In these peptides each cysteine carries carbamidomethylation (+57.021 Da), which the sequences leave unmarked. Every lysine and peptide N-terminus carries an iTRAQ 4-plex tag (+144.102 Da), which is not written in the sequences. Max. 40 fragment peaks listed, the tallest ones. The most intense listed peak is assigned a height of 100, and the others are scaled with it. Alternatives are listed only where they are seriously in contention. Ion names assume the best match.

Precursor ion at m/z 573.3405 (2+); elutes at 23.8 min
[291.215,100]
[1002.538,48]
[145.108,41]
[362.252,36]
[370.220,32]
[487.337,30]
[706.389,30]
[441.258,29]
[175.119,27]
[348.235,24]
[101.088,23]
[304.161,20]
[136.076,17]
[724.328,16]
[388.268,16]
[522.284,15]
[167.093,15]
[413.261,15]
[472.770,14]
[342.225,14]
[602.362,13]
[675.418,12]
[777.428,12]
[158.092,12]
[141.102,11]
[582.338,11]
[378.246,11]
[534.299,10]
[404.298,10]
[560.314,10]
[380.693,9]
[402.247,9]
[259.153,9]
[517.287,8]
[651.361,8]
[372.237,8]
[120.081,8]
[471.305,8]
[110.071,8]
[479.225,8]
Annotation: y1 (291.215), y2 (404.298), y4 (651.361), y7 2+ (472.770), b5 (582.338), whole tag (145.108)
Putative peptide: GPPVSCIK (confidence 0.90)
Formula: C45[13C]6H88N12[15N]2O13S | Error: +12.8 ppm | Intensity explained: 24% | Backbone bonds with an ion: 5 of 7 | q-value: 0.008 | Source protein: Lactotransferrin (LTF, P02788) | Location: 50-57 | Taxon: Homo sapiens | Precursor neutral mass: 1144.666 Da

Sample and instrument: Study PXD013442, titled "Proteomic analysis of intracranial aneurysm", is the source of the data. The origin of the sample is Homo sapiens. Conditions of this sample: material: brain vessel tissue; groups in itraq mix: control and three intracranial aneurysm subgroups (pooled). Protease for the digest: trypsin. The fragmentation method was HCD, and the measurements were made on LTQ Orbitrap.